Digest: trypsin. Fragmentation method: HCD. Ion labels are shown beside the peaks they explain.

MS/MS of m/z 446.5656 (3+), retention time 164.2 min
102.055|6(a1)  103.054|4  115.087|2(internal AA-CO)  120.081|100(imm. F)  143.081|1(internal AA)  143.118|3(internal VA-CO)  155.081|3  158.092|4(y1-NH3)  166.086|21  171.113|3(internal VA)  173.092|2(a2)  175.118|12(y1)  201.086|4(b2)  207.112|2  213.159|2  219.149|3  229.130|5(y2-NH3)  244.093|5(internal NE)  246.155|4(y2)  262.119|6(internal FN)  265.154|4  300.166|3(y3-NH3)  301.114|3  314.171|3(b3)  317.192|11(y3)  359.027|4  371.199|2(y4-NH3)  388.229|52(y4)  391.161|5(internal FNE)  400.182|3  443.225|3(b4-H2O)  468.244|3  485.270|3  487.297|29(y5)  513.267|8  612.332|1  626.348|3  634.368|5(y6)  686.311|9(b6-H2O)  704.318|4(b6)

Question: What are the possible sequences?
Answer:
  EALFNEFVAAAR - 99%

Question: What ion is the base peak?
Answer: You are looking at imm. F at m/z 120.081, which corresponds to the immonium ion of phenylalanine.

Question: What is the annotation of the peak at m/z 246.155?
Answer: The ion y2 gives the peak at m/z 246.155; it corresponds to the last 2 residues (AR), charge 1+.